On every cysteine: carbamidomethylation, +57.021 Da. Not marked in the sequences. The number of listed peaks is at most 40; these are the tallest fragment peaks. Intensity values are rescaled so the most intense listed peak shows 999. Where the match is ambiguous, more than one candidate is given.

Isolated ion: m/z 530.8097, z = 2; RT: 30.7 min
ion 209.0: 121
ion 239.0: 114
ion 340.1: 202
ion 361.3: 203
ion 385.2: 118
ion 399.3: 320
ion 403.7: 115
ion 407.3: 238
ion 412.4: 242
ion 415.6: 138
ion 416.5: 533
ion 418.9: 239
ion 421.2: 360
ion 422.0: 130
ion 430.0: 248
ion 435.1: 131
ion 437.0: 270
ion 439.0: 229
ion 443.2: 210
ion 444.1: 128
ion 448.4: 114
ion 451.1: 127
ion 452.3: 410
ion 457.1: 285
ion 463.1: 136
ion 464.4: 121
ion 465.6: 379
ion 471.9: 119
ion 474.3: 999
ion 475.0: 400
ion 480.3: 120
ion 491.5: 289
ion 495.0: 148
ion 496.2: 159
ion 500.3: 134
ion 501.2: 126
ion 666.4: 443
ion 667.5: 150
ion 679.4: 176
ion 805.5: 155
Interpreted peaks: y3 +HAL = 340.1; y4 +R = 496.2; y6 +GL = 666.4; y8++ +HR = 480.3; b2 +TH = 239.0; b4 +RG = 452.3; b4-NH3 = 435.1; y6 13C = 667.5
Top hit: THRGLRHAL
Est. probability: 99%
Other possibilities: none in contention
PTMs: none | Molecular formula: C45H77N19O11 | Precursor error: -0.1 ppm | Matched intensity: 19% | Cleavages seen: 6 of 8 | Species: Schizosaccharomyces pombe | Cleavage: one end was not made by the enzyme | Order taken from the database: H7-L9

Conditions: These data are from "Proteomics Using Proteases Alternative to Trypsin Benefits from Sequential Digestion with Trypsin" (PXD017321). Organism: Schizosaccharomyces pombe OY26. Recorded for this sample: strain: oy26; material: whole cell lysate; extract: in-gel digest with AspN. The digesting enzyme was Asp-N. Instrument: LTQ Orbitrap Elite, CID. Fragment tolerance: 0.5 m/z.